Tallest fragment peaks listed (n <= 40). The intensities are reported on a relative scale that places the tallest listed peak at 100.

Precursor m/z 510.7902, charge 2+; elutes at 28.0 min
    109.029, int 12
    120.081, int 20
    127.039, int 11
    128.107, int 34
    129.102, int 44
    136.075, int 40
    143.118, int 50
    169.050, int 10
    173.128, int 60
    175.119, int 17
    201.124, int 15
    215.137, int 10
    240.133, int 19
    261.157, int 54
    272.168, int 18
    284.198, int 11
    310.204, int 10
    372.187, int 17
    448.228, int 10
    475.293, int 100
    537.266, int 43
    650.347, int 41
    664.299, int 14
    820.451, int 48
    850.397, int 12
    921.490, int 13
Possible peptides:
1. VTGILFENK [99%]
Precursor error: +0.7 ppm; Bond coverage: 5 of 8; Measured neutral mass: 1019.566 Da
Ion assignments:
    109.029, int 12 [?]
    120.081, int 20 [imm F]
    127.039, int 11 [?]
    128.107, int 34 [?]
    129.102, int 44 [y1-H2O]
    136.075, int 40 [?]
    143.118, int 50 [?]
    169.050, int 10 [?]
    173.128, int 60 [a2]
    175.119, int 17 [?]
    201.124, int 15 [b2]
    215.137, int 10 [?]
    240.133, int 19 [b3-H2O]
    261.157, int 54 [y2]
    272.168, int 18 [?]
    284.198, int 11 [internal-GIL]
    310.204, int 10 [?]
    372.187, int 17 [y3-H2O]
    448.228, int 10 [?]
    475.293, int 100 [?]
    537.266, int 43 [y4]
    650.347, int 41 [y5]
    664.299, int 14 [?]
    820.451, int 48 [y7]
    850.397, int 12 [?]
    921.490, int 13 [y8]

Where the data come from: For digestion, trypsin was used. What were the spectra measured on? Q Exactive.